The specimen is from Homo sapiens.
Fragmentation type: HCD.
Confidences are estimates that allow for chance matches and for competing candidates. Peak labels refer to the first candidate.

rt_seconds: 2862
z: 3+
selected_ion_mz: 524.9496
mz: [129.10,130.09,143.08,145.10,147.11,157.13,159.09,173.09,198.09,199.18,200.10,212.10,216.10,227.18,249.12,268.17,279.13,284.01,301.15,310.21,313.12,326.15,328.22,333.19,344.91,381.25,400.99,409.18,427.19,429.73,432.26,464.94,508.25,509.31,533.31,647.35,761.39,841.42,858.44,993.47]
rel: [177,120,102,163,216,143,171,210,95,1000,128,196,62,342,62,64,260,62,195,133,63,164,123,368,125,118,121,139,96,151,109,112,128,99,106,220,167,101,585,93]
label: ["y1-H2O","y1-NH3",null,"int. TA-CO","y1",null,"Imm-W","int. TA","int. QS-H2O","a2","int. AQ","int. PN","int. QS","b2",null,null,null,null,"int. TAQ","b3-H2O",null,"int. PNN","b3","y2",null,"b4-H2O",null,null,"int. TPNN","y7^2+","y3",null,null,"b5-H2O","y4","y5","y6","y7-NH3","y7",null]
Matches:
- LLTAQSTPNNTVWK 99%
PTMs: none; Chemical formula: C70H113N19O22; Theoretical neutral mass: 1571.8308 Da; Mass error: -2.4 ppm; Bonds covered: 9 of 13; Protein match: NTF2-related export protein 2 (NXT2, Q9NPJ8); Taxon: Homo sapiens; Neutral mass: 1571.827 Da; Residues the ladder does not order: A4-T7